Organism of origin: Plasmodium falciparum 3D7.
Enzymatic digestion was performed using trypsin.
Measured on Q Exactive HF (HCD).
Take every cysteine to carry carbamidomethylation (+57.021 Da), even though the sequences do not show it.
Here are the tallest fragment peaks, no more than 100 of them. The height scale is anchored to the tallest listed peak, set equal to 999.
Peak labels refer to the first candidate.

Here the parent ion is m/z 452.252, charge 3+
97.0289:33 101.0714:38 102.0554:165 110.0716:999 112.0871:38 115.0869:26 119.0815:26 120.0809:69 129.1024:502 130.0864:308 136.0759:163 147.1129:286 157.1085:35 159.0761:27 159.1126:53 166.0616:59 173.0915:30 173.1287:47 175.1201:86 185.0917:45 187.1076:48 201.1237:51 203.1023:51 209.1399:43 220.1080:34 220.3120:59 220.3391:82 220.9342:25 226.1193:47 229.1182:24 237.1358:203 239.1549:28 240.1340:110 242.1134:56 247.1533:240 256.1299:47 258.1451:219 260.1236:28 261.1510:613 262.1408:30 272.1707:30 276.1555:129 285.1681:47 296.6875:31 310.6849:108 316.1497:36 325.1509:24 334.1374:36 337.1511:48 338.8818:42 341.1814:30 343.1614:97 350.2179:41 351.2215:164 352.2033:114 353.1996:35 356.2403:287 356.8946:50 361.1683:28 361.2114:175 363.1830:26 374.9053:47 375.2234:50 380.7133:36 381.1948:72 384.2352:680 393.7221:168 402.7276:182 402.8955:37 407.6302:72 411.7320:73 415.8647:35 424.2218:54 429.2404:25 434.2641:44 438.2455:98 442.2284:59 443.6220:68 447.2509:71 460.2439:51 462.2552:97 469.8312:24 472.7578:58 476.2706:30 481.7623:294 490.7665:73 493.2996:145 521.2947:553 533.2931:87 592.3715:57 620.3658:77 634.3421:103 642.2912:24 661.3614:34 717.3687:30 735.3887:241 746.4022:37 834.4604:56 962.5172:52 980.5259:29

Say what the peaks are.
ion	m/z
y1 +K	147.1129
y2 +E	276.1555
y3 +V	375.2234
y4 +S	462.2552
y5 +A	533.2931
y6 +T	634.3421
y7 +T	735.3887
y8 +V	834.4604
b3 +RAG	285.1681
b4 +V	384.2352
b5 +H	521.2947
b5++	261.1510
b6 +V	620.3658
b6++	310.6849
b7++ +T	361.2114
b8++ +T	411.7320
b9++ +A	447.2509
b10 +S	980.5259
b10++	490.7665
y1-H2O	129.1024
y1-NH3	130.0864
y2-H2O	258.1451
b7-H2O++	352.2033
b8-H2O++	402.7276
b9-H2O++	438.2455
b10-H2O	962.5172
b10-H2O++	481.7623
a4	356.2403
a5	493.2996
a6	592.3715
int AS	159.0761
int SV-CO	159.1126
int TA	173.0915
int VT-CO	173.1287
int TT-H2O	185.0917
int SV	187.1076
int VT	201.1237
int TT	203.1023
int VH-CO	209.1399
int VE	229.1182
int VH	237.1358
int TAS-H2O	242.1134
int TAS	260.1236
int SVE	316.1497
E immonium	102.0554
H immonium	110.0716
R-NH3 immonium	112.0871

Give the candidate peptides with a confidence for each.
RAGVHVTTASVEK (prob. 99%)

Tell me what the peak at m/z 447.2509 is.
m/z 447.2509 = b9++; the first 9 residues (RAGVHVTTA), charge 2+.